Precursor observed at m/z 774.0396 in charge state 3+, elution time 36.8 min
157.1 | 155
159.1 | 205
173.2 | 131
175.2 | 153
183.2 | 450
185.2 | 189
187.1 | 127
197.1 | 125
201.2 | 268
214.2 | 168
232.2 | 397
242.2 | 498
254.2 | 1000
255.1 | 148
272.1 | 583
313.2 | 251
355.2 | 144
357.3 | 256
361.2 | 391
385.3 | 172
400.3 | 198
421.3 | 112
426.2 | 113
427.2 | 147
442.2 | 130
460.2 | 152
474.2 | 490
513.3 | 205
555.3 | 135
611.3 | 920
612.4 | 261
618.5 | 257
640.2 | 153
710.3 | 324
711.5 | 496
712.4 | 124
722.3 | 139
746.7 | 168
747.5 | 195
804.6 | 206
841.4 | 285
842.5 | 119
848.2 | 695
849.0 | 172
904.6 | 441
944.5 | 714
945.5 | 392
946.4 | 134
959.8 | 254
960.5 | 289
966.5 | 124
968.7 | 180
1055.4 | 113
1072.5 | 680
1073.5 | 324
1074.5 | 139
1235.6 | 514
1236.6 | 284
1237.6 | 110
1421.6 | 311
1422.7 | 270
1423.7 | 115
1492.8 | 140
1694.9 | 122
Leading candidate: ISALQLSDAGEYQCMVHLEGR
How sure: 0.99
Modified residues: none
Theoretical neutral mass: 2319.0988 Da
Explained intensity: 73%
Bond coverage: 18 of 20
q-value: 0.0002
Protein: Tyrosine-protein kinase receptor UFO (Axl, Q00993)
Organism: Mus musculus
Order taken from the database: I1-S2, G10-E11
Annotation: 175.2 = y1, 232.2 = y2, 361.2 = y3, 474.2 = y4, 611.3 = y5, 710.3 = y6, 841.4 = y7, 421.3 = y7^2, 944.5 = y8, 1072.5 = y9, 1235.6 = y10, 618.5 = y10^2, 1421.6 = y12, 711.5 = y12^2, 1492.8 = y13, 746.7 = y13^2, 804.6 = y14^2, 1694.9 = y15, 848.2 = y15^2, 904.6 = y16^2, 968.7 = y17^2, 201.2 = b2, 272.1 = b3, 385.3 = b4, 513.3 = b5, 157.1 = y1-H2O, 214.2 = y2-H2O, 1055.4 = y9-NH3, 183.2 = b2-H2O, 254.2 = b3-H2O, 173.2 = a2, 357.3 = a4 or b7^2, 612.4 = y5+i, 842.5 = y7+i, 945.5 = y8+i, 1236.6 = y10+i, 1422.7 = y12+i

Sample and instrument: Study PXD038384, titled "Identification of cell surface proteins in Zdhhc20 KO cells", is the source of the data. Species sampled: Mus musculus. Sample conditions: material: pancreatic cancer cells; genotype: wild type (parental); extract: cell surface biotinylation enrichment. Peptides were generated by digestion with trypsin. Setup: Orbitrap Fusion Lumos, HCD. Low-resolution MS/MS; allow 0.5 m/z on fragment masses.